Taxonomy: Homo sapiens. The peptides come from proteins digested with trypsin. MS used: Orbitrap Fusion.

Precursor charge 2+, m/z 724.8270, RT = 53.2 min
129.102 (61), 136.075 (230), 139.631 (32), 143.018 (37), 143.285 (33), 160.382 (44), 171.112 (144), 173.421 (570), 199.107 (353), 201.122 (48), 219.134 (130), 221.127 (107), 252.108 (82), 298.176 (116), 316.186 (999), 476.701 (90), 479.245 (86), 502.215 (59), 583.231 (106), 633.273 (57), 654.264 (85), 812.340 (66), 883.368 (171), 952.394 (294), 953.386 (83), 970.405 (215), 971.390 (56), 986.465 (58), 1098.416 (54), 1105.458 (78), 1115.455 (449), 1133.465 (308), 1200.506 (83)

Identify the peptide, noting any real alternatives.
1. NHC(+58.01)GIASAASYPTV, 0.99

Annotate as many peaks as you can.
136.075	immonium Y
171.112	internal GI
199.107	internal PT
201.122	y2-H2O+
219.134	y2+
252.108	b2+
298.176	y3-H2O+
316.186	y3+
476.701	b10-H2O++
479.245	y4+
583.231	b5+
654.264	b6+
812.340	b8+
883.368	b9+
952.394	b10-H2O+
953.386	b10-NH3+
970.405	b10+
1115.455	b11-H2O+
1133.465	b11+

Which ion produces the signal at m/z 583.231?
m/z: 583.231 | Ion: b5+ | Description: the first 5 residues (NHCGI), charge 1+